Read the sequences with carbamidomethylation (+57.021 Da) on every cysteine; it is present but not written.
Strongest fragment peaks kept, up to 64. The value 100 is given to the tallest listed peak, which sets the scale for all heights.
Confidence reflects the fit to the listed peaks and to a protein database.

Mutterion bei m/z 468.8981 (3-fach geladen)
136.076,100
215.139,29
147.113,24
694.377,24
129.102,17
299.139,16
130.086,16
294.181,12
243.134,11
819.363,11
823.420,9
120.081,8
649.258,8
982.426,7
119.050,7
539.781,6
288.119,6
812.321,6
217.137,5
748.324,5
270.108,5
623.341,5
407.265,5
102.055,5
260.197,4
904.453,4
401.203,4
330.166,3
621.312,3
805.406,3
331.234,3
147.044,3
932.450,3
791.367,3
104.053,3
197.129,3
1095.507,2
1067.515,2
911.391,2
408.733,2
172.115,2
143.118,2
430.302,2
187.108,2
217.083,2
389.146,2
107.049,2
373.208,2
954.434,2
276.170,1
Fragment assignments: 147.11 -> y1 +K; 260.20 -> y2 +L; 331.23 -> y3 +A; 430.30 -> y4 +V; 408.73 -> y7 2+ +RDD; 539.78 -> y9 2+ +FD; 621.31 -> y10 2+ +Y; 129.10 -> y1-H2O; 130.09 -> y1-NH3; 299.14 -> a2; 120.08 -> imm F; 136.08 -> imm Y
Best hit: YYFDRDDVALK (99%)
Modifications: none; Chemical formula: C65H93N15O20; Calculated monoisotopic mass: 1403.6721 Da; Bonds covered: 7 of 10; Source protein: Ferritin heavy chain (FTH1, P02794); Protein positions: 40-50; Organism: Homo sapiens; Observed mass: 1403.672 Da; Cleavage: one end was not made by the enzyme

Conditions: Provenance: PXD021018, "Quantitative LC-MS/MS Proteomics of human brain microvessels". Species: Homo sapiens. The sample: material: brain microvessels; extract: tryptic peptides (FASP). The protease here was trypsin. Recorded with HCD fragmentation (instrument: Q Exactive HF).